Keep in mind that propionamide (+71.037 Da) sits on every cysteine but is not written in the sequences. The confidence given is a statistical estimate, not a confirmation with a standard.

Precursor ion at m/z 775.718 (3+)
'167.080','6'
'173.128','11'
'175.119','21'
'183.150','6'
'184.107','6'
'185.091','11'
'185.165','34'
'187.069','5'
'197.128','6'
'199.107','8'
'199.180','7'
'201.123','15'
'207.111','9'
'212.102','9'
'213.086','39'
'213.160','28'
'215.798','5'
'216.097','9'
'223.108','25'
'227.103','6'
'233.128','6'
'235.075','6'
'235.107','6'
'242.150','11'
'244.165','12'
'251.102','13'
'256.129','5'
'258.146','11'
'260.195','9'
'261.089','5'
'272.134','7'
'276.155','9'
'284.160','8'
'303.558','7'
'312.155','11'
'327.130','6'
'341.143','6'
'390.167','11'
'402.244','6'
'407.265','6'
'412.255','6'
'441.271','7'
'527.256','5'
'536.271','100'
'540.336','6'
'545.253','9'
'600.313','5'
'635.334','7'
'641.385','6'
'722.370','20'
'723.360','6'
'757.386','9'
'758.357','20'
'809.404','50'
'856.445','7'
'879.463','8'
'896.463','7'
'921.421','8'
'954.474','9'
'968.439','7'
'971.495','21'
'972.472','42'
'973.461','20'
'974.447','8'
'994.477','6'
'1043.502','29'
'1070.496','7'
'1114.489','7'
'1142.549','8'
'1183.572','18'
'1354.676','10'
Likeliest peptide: LVVDLTNTDPDVAYSSVPYEK
Reliability: 99%
Modified residues: none; Chemical formula: C104H161N23O37; Cleavages seen: 12 of 20; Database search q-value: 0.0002; Species: Bos taurus; Neutral mass: 2324.132 Da; Order not fixed by the main ion series: L1-V2, V3-L5, N7-D9, P10-D11, P18-Y19, E20-K21
Explained peaks:
536.271	y4
809.404	y7
972.472	y8
213.086	internal DP
185.165	a2
1043.502	y9
213.160	b2
223.108	internal YS-CO
971.495	b9
722.370	y6
1183.572	b11
251.102	internal YS
258.146	y2-H2O
390.167	internal PYE
185.091	internal DP-CO
312.155	internal PDV
276.155	y2
954.474	b9-NH3
207.111	internal AY-CO
216.097	internal TN
284.160	internal SVP
635.334	y5
540.336	b5
641.385	b6
197.128	internal VP
235.107	internal AY

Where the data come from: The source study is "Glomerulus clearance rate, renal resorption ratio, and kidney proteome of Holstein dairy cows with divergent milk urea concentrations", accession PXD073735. The biological material was derived from Bos taurus. The sample: strain: German Holstein; material: kidney cortex and medulla; medium: total mixed ration, 15% crude protein. The proteins had been digested by trypsin. Recorded on Q Exactive HF.